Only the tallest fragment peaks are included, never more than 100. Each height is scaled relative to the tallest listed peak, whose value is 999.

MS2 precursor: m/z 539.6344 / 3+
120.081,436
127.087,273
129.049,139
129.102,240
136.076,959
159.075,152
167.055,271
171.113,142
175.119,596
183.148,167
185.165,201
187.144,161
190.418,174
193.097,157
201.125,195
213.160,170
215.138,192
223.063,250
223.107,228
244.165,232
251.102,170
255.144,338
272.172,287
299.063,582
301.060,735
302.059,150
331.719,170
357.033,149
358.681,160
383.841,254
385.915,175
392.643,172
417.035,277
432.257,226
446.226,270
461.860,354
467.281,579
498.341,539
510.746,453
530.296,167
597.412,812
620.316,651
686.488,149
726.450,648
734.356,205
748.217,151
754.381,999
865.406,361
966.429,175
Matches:
  RNPVTGEHEVLLPR 0.99
Error: +1.2 ppm; Matched intensity: 33%; Backbone bonds with an ion: 6 of 13; Protein: ubiquitinyl hydrolase 1 (PTSG_09392, F2UMH7); Residues: 1634-1647; Protein's organism: Salpingoeca rosetta; Observed mass: 1615.881 Da; Order not fixed by the main ion series: R1-E7
Fragment assignments: 175.119 y1 | 255.144 y2-NH3 | 272.172 y2 | 432.257 y7++ | 446.226 b8++ | 498.341 y4 | 510.746 b9++ | 597.412 y5 | 726.450 y6 | 754.381 b7

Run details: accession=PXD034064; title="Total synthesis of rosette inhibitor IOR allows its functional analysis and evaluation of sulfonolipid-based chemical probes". Digestion: trypsin.